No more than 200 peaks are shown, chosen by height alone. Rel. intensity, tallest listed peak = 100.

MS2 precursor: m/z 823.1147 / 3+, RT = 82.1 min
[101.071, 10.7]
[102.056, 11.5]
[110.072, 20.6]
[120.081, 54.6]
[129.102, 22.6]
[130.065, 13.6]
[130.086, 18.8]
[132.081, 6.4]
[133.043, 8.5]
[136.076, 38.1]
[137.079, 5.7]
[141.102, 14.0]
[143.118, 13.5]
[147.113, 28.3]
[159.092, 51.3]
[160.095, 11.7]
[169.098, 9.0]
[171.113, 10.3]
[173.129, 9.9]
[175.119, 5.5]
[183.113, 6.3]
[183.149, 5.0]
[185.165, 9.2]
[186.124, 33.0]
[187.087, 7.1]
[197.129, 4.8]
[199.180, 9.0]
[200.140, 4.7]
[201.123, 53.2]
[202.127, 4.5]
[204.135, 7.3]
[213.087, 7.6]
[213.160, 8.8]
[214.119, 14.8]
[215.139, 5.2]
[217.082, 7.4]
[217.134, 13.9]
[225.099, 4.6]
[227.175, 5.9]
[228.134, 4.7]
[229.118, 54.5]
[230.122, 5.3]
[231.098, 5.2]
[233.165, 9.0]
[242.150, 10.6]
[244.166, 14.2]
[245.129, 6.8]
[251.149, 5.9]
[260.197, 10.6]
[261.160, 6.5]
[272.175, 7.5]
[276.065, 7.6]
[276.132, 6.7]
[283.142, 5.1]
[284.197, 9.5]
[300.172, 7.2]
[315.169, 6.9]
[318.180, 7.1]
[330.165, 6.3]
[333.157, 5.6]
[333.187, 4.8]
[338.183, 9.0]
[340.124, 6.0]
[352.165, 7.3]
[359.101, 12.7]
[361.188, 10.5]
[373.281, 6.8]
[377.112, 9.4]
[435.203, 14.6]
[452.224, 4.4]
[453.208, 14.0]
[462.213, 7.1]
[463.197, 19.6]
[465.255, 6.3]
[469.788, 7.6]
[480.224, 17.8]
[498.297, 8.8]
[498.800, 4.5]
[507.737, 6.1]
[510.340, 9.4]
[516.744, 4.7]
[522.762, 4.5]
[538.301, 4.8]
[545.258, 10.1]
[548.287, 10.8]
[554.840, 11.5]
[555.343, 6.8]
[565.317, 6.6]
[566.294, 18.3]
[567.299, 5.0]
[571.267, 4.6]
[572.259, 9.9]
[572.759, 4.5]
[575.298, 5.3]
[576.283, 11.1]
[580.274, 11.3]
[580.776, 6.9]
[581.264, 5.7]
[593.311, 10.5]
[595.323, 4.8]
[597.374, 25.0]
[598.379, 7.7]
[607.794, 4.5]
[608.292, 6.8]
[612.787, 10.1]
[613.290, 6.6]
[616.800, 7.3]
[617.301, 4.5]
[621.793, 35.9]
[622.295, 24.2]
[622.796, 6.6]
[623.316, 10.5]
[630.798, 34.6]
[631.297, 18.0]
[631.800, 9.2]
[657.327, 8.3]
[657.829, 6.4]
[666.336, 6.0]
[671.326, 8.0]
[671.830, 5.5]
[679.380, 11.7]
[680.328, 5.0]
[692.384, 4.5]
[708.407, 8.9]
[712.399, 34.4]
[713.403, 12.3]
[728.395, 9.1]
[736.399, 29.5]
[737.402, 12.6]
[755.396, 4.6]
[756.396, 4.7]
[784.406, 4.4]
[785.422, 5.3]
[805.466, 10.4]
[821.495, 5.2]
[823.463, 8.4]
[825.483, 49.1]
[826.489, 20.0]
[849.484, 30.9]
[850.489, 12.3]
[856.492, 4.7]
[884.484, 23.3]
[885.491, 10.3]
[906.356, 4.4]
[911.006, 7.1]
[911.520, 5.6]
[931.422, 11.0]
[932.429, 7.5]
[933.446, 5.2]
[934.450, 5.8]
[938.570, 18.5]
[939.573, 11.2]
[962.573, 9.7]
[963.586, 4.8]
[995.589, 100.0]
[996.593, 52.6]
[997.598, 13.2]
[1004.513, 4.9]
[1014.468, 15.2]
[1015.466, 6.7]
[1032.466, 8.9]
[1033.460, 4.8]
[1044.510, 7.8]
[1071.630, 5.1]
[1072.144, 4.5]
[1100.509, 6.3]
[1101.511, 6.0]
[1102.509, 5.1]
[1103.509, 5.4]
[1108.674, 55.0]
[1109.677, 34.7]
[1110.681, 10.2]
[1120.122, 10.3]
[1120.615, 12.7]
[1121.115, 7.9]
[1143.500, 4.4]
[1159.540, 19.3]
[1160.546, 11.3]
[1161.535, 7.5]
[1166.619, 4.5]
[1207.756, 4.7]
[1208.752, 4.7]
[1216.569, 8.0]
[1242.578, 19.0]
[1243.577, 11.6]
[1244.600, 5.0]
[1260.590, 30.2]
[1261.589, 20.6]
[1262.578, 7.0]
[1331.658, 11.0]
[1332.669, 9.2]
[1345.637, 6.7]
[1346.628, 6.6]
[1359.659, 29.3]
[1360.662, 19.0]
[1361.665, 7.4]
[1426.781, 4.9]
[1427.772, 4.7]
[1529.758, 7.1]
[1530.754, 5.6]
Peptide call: VETELRGVC(cam)DTVLGLLDSHLIK
Posterior probability: 99%
Theoretical neutral mass: 2466.3152 Da
Mass error: +2.9 ppm
From protein: 14-3-3 protein sigma (Sfn, O70456)
Residues: 88-109
Species: Mus musculus
Marked peaks:
147.113	y1
260.197	y2
373.281	y3
510.340	y4
597.374	y5
712.399	y6
825.483	y7
938.570	y8
469.788	y8^2+
995.589	y9
498.297	y9^2+
1108.674	y10
554.840	y10^2+
229.118	b2
330.165	b3
728.395	b6
785.422	b7
884.484	b8
1044.510	b9
522.762	b9^2+
1159.540	b10
580.274	b10^2+
1260.590	b11
630.798	b11^2+
1359.659	b12
680.328	b12^2+
1529.758	b14
129.102	y1-H2O
130.086	y1-NH3
571.267	b10-H2O^2+
1242.578	b11-H2O
621.793	b11-H2O^2+
671.326	b12-H2O^2+
201.123	a2
856.492	a8
1331.658	a12
143.118	int. LG-CO
171.113	int. LG
185.165	int. VL-CO
199.180	int. LL-CO
213.087	int. ET-H2O
213.160	int. VL
217.082	int. DT
225.099	int. SH
227.175	int. LL
231.098	int. ET
251.149	int. HL
276.065	int. C(cam)D
284.197	int. LGL
338.183	int. SHL
340.124	int. DSH
359.101	int. C(cam)DT-H2O
377.112	int. C(cam)DT
453.208	int. LDSH
102.056	E immonium
110.072	H immonium
133.043	C(cam) immonium
202.127	a2 isotope
230.122	b2 isotope
498.800	y9^2+ isotope
555.343	y10^2+ isotope
580.776	b10^2+ isotope
598.379	y5 isotope
622.295	b11-H2O^2+ isotope
622.796	b11-H2O^2+ 2nd isotope
631.297	b11^2+ isotope
631.800	b11^2+ 2nd isotope
671.830	b12-H2O^2+ isotope
713.403	y6 isotope
826.489	y7 isotope
885.491	b8 isotope
939.573	y8 isotope
996.593	y9 isotope
997.598	y9 2nd isotope
1109.677	y10 isotope
1110.681	y10 2nd isotope
1160.546	b10 isotope
1243.577	b11-H2O isotope
1261.589	b11 isotope
1332.669	a12 isotope
1360.662	b12 isotope
1361.665	b12 2nd isotope
1530.754	b14 isotope

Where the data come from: Species listed for the study: Homo sapiens and Mus musculus. The study profiles the proteome of exosomes and exomeres from cancer cell lines, tissue explants, plasma and other bodily fluids to find pan-exosome markers and cancer-specific exosomal protein biomarkers. Experimental condition: strain: 4T1 (breast cancer cell line); material: exosomes from cell culture supernatant; extract: sequential ultracentrifugation, tryptic digest. Protein digestion was performed with trypsin. Peptide fragmentation: HCD.